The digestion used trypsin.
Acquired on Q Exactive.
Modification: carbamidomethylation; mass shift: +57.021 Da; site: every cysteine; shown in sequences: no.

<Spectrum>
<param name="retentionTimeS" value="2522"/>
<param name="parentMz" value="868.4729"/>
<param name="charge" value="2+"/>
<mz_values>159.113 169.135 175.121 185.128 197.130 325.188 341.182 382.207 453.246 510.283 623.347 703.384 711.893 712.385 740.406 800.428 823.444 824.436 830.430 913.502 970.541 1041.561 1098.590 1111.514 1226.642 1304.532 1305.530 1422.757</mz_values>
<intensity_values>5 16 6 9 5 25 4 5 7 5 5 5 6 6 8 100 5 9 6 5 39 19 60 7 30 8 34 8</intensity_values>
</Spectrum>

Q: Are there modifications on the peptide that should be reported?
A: Nope.

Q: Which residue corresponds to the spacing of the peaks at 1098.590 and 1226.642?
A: That is a gap of 128.052, so it matches glutamine (Q) (residue mass 128.059).

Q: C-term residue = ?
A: R, that is, arginine.

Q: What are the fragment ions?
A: y1 +R at 175.121 | y6 at 703.384 | y7 +P at 800.428 | y8 +I at 913.502 | y9 +G at 970.541 | y10 +A at 1041.561 | y11 +G at 1098.590 | y12 +Q at 1226.642 | y14 +PV at 1422.757 | y14^2 at 711.893 | b2 +IA at 185.128 | b5 +EPV at 510.283 | b9 at 823.444 | PV-CO internal at 169.135 | PV internal at 197.130 | PVQ internal at 325.188 | PVQG internal at 382.207 | PVQGA internal at 453.246

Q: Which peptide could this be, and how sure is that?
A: {"IAEPVQGAGIPETQAVR": "99%"}